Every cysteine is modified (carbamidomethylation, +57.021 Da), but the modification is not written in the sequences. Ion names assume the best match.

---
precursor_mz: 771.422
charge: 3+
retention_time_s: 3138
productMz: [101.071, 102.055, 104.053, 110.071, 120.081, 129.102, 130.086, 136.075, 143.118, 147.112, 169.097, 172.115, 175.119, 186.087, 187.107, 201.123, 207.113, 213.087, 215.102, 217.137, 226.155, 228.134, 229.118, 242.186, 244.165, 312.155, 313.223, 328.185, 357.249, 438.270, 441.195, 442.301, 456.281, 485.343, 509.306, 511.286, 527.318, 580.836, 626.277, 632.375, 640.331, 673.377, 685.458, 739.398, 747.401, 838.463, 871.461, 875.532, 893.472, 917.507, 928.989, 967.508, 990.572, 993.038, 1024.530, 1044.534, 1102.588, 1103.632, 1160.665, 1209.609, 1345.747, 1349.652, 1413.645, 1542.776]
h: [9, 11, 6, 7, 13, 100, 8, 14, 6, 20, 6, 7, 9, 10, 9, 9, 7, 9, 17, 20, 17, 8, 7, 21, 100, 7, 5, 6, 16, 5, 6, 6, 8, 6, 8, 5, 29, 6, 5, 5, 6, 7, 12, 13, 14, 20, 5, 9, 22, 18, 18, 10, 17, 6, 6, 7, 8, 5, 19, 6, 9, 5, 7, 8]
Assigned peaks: 147.112 = y1 +K; 244.165 = y2 +P; 357.249 = y3 +I; 485.343 = y4 +K; 685.458 = y6 +SL; 875.532 = y7 +W[+3.9949]; 438.270 = y7(2+); 1160.665 = y10 +GLD; 580.836 = y10(2+); 1345.747 = y12 +GQ; 673.377 = y12(2+); 893.472 = y16(2+); 928.989 = y17(2+) +A; 993.038 = y18(2+) +K; 215.102 = b2 +VD; 328.185 = b3 +I; 456.281 = b4 +K; 527.318 = b5 +A; 739.398 = b7 +PD; 838.463 = b8 +V; 967.508 = b9 +E; 1024.530 = b10 +G; 1209.609 = b12 +QG; 129.102 = y1-18; 130.086 = y1-17; 226.155 = y2-18; 509.306 = b5-18; 187.107 = a2; 169.097 = internal AP; 186.087 = internal GQ; 201.123 = internal SL; 213.087 = internal PD; 229.118 = internal DI; 242.186 = internal IK; 312.155 = internal PDV; 313.223 = internal IKA; 441.195 = internal PDVE; 442.301 = internal SLKI; 626.277 = internal PDVEGQ; 101.071 = immonium Q; 102.055 = immonium E
Ranking:
  VDIKAPDVEGQGLDW[+3.9949]SLKIPK: fairly high
Explained intensity: 75%
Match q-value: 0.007
Protein: Neuroblast differentiation-associated protein AHNAK (AHNAK, Q09666)
Residues: 1108-1128
Neutral mass: 2311.244 Da

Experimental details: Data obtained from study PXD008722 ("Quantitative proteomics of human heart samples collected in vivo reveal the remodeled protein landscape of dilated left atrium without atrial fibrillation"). Biological source: Homo sapiens. Conditions of this sample: material: right atrium biopsy; clinical group: mitral valve regurgitation; fraction: 3. Cleavage enzyme: trypsin. Recorded with HCD fragmentation (instrument: Q Exactive).